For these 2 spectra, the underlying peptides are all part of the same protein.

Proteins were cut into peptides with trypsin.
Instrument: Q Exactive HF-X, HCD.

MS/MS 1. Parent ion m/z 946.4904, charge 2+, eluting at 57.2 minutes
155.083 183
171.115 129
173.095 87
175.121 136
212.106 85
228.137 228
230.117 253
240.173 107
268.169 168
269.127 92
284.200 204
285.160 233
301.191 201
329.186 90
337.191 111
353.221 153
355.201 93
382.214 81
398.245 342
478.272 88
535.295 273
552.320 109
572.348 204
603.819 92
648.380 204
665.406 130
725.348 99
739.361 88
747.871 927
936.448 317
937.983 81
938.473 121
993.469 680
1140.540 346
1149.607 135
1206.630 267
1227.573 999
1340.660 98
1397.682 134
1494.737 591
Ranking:
1. LGLNPGISFGPNGSQFMR: secure
Ion assignments:
internal PG 155.083
b2 171.115
y1 175.121
internal NP 212.106
internal LN 228.137
internal PGI 268.169
internal NPG 269.127
b3 284.200
internal GLN 285.160
internal PGIS 355.201
internal GLNP 382.214
b4 398.245
b5-NH3 478.272
b6-NH3 535.295
b6 552.320
b7-NH3 648.380
b7 665.406
y6 725.348
y14-NH3^2 739.361
y14^2 747.871
y8 936.448
parent-NH3^2 937.983
y9 993.469
y10 1140.540
y11 1227.573
y12 1340.660
y13 1397.682
y14 1494.737

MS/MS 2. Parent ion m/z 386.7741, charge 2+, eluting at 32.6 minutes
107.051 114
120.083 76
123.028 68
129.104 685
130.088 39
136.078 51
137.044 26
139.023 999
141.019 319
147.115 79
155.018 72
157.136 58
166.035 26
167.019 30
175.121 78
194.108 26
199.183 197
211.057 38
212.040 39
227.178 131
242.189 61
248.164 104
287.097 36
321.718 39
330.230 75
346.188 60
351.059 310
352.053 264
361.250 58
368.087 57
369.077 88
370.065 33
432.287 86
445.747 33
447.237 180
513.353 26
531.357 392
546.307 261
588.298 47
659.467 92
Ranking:
1. LKVALTK: secure
Ion assignments:
y1-H2O 129.104
y1-NH3 130.088
y1 147.115
b2 242.189
y2 248.164
y6-NH3^2 321.718
y6^2 330.230
y3 361.250
y4 432.287
y5 531.357

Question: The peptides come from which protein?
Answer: cysteine-S-conjugate beta-lyase (RAK27_00025, A0AAW9JKG3, Carnobacterium maltaromaticum).

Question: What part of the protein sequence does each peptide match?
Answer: LGLNPGISFGPNGSQFMR (350-367), LKVALTK (384-390).

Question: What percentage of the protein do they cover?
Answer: 6% of the protein: 25 of 390 residues.